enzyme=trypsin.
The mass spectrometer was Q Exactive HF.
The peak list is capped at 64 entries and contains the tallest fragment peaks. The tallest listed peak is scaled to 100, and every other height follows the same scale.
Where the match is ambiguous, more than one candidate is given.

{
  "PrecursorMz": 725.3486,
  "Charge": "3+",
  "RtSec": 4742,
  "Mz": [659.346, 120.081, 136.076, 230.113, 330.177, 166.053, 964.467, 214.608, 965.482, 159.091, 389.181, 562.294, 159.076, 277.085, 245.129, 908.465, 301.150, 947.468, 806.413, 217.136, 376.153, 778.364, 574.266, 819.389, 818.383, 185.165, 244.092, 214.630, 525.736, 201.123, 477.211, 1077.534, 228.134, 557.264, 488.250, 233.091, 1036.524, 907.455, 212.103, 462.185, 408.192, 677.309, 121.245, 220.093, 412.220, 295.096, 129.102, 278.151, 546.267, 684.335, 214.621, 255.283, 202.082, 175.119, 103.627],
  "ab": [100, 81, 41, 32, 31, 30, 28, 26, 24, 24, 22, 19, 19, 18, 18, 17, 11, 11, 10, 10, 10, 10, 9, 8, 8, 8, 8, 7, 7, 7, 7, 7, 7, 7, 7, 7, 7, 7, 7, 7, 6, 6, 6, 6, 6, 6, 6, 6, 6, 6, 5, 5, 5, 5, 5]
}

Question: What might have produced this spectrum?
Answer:
1. TGAAC[+57.0215]LPFYSAAGTFPSGVSGR	0.99

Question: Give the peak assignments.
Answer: 120.081 [imm F]; 136.076 [imm Y]; 159.076 [b2]; 175.119 [y1]; 212.103 [b3-H2O]; 230.113 [b3]; 245.129 [internal PF]; 301.150 [b4]; 330.177 [y7²⁺]; 389.181 [internal FPSG]; 408.192 [internal PFY]; 546.267 [a6]; 562.294 [y6]; 574.266 [b6]; 659.346 [y7]; 806.413 [y8]; 818.383 [b8]; 819.389 [b8 13C]; 907.455 [y9]

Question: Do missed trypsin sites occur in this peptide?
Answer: Zero.

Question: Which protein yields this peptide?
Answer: G-rich sequence factor 1 (Grsf1, Q8C5Q4), residues 25 to 46.

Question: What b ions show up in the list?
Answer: b2, b3, b4, b6 and b8.